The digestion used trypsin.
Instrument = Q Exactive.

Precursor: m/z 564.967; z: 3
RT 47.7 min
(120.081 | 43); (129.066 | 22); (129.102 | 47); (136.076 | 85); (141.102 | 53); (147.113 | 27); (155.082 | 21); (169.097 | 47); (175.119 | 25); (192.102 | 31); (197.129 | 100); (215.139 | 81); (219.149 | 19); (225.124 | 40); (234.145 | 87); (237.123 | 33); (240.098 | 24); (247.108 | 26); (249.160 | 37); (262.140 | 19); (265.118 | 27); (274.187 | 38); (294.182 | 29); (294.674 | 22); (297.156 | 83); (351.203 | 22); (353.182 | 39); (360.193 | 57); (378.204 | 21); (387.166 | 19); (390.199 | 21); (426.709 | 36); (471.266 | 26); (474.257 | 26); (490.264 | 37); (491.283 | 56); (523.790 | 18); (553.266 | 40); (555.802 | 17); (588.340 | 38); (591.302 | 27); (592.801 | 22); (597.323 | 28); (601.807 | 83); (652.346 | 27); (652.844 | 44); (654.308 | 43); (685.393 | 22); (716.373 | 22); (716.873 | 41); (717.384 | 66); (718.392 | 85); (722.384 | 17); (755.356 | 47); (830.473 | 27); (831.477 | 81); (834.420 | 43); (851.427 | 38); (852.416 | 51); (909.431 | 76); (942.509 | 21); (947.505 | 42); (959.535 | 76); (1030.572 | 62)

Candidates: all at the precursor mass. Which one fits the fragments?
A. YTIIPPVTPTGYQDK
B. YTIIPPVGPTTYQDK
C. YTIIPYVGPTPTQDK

Answer: B

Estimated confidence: near certain
Identified fragments:
* 147.11 = y(1)
* 262.14 = y(2)
* 390.20 = y(3)
* 553.27 = y(4)
* 654.31 = y(5)
* 755.36 = y(6)
* 852.42 = y(7)
* 426.71 = y(7)(2+)
* 909.43 = y(8)
* 601.81 = y(11)(2+)
* 265.12 = b(2)
* 378.20 = b(3)
* 491.28 = b(4)
* 588.34 = b(5)
* 685.39 = b(6)
* 129.10 = y(1)-18
* 592.80 = y(11)-18(2+)
* 247.11 = b(2)-18
* 360.19 = b(3)-18
* 237.12 = a(2)
* 294.18 = int. PPV
* 351.20 = int. PPVG
* 136.08 = imm Y